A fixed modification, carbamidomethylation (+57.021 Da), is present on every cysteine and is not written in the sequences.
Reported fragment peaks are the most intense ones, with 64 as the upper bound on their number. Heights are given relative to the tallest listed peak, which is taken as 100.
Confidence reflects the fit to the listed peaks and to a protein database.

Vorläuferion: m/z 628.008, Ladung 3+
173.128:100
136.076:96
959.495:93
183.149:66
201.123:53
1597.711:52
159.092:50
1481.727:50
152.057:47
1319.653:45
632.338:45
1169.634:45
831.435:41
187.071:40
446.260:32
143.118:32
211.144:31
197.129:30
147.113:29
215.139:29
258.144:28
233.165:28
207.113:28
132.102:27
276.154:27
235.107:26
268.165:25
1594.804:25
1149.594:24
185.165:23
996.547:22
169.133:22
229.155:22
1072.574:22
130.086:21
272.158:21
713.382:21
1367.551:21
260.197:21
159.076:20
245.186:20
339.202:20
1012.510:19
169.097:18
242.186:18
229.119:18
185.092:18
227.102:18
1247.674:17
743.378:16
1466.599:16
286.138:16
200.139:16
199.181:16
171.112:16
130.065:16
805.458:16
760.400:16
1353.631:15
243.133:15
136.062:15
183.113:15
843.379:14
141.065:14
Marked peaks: 147.113 = y1 +K, 260.197 = y2 +L, 446.260 = y4 +GE, 632.338 = y5 +W, 760.400 = y6 +Q, 831.435 = y7 +A, 959.495 = y9 +GA, 1072.574 = y10 +L, 1169.634 = y11 +P, 171.112 = b2 +LG, 713.382 = b8, 130.086 = y1-NH3, 242.186 = y2-H2O, 743.378 = y6-NH3, 143.118 = a2, 258.144 = int. ASV, 268.165 = int. PLG, 286.138 = int. GLD, 339.202 = int. PLGA, 159.092 = imm. W
Rank 1: LGLDGASVPLGAAQWGELK (prob. 0.99)
PTMs: none
Chemical formula: C85H136N22O26
Calculated mass: 1880.9996 Da
Share of listed intensity explained: 32%
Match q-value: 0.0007
Species: Mus musculus
Residues the ladder does not order: L1-G2, L3-V8, G11-A12, G16-E17

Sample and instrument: The origin of the sample is Mus musculus. Peptides were generated by digestion with trypsin. The spectra were recorded on timsTOF. Where isotope peaks gave a fragment's charge, it was converted to its singly charged m/z.